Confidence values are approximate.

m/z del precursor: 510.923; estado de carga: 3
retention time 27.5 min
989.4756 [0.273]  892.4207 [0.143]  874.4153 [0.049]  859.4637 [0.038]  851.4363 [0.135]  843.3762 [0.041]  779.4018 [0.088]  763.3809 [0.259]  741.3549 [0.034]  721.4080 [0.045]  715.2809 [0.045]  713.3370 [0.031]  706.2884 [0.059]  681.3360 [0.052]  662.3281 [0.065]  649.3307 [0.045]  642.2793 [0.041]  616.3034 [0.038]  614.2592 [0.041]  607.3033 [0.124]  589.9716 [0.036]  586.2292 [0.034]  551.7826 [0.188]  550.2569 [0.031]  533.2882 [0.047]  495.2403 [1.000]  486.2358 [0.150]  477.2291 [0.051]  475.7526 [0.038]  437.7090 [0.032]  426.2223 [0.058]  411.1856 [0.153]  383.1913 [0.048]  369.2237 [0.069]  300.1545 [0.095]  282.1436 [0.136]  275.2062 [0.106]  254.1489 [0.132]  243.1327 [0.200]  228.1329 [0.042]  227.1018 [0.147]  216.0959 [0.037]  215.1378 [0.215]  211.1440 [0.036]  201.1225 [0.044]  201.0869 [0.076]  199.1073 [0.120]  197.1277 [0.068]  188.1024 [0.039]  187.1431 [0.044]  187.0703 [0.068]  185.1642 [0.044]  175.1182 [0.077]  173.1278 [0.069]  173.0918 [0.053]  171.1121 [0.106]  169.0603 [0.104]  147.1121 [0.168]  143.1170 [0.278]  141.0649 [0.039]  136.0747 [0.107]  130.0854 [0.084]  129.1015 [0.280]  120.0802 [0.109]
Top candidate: EGLELPETEEEKK
Conf.: 99%
Next best: nothing close
Mods: none; Monoisotopic mass: 1529.7461 Da; Bond coverage: 10 of 12; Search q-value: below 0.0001; Source protein: Heat shock protein 90 (hsp-90, Q18688); Protein positions: 517-529; Taxon: Caenorhabditis elegans; Neutral mass: 1529.747 Da; Order not shown by the fragments: E1-G2
Peak identities: 129.1015 is y(1)-H2O | 130.0854 is y(1)-NH3 | 143.1170 is int. GL-CO | 147.1121 is y(1) | 169.0603 is b(2)-H2O | 171.1121 is int. GL | 187.0703 is b(2) | 199.1073 is int. PE-CO | 211.1440 is int. LP | 215.1378 is int. LE-CO | 227.1018 is int. PE | 243.1327 is int. LE | 275.2062 is y(2) | 282.1436 is b(3)-H2O | 300.1545 is b(3) | 411.1856 is b(4)-H2O | 437.7090 is y(7)-H2O++ | 486.2358 is y(8)-H2O++ | 495.2403 is y(8)++ | 533.2882 is y(4) | 551.7826 is y(9)++ | 586.2292 is int. PETEE | 607.3033 is y(10)-H2O++ | 616.3034 is y(10)++ | 662.3281 is y(5) | 763.3809 is y(6) | 874.4153 is y(7)-H2O | 892.4207 is y(7) | 989.4756 is y(8)

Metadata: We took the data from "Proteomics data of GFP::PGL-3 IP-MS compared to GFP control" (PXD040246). Sample organism: Caenorhabditis elegans. Experimental condition: material: embryos; treatment: heat stress (26 °C); extract: GFP-Trap immunoprecipitation. Enzyme used for proteolysis: trypsin. Mass spectrometer: Orbitrap Exploris 480. Fragmentation method: HCD.